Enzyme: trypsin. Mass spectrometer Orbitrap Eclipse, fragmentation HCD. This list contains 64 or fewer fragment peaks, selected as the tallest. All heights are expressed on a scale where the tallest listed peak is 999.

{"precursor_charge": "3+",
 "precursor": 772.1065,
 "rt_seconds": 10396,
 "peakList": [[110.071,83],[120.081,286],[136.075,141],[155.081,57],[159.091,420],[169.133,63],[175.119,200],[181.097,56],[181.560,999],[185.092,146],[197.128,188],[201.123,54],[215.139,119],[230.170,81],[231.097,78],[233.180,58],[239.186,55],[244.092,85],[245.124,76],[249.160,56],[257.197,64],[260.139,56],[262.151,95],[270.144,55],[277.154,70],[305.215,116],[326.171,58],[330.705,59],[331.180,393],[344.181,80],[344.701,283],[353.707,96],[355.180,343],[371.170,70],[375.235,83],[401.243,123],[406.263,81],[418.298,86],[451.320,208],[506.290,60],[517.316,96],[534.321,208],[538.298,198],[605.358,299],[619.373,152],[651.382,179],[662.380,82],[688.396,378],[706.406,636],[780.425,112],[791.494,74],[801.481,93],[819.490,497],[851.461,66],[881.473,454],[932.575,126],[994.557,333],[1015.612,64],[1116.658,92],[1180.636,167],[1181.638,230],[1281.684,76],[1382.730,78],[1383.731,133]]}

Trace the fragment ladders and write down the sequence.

In neutral form, the 3+ precursor at m/z 772.1065 has a mass of 2313.298 Da.

Take water plus a proton (19.018) as the start and read the y series from the C-terminus:
y1 175.119: +156.101 = R
y2 262.151: +87.032 = S
y3 375.235: +113.084 = L/I
y4 538.298: +163.063 = Y
y5 651.382: +113.084 = L/I
y6 780.425: +129.043 = E
y7 881.473: +101.048 = T
y8 994.557: +113.084 = L/I
y9 1180.636: +186.079 = W
y10 1281.684: +101.048 = T
y11 1382.730: +101.046 = T
From the last y ion up to MH+: 931.57 = an unresolved gap

With a proton (1.007) as the starting point, the b ladder from the N-terminus reads:
b1 406.263: +405.256 = T with the terminal +304.21
b2 534.321: +128.058 = Q
b3 605.358: +71.037 = A
b4 706.406: +101.048 = T
b5 819.490: +113.084 = L/I
b6 932.575: +113.085 = L/I

The match is the peptide (tmtpro)-TQATLLTTWLTELYLSR. Its calculated mass is 2313.290 Da. Caveat: nothing in these steps tells L from I.

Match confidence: 99%
Annotation: y1 = 175.119, y2 = 262.151, y3 = 375.235, y4 = 538.298, y5 = 651.382, y6 = 780.425, y7 = 881.473, y8 = 994.557, y9 = 1180.636, y10 = 1281.684, y11 = 1382.730, b1 = 406.263, b2 = 534.321, b3 = 605.358, b4 = 706.406, b5 = 819.490, b6 = 932.575, y2-17 = 245.124, b4-18 = 688.396, b5-18 = 801.481, b7-18 = 1015.612, b8-18 = 1116.658, a5 = 791.494, internal-TL-18 = 197.128, internal-LS = 201.123, internal-TL = 215.139, internal-TE = 231.097, internal-LY-28 = 249.160, internal-LY = 277.154, internal-LTE-18 = 326.171, internal-LTE = 344.181, immonium Y = 136.075, immonium W = 159.091, intact tag = 305.215, y9 iso1 = 1181.638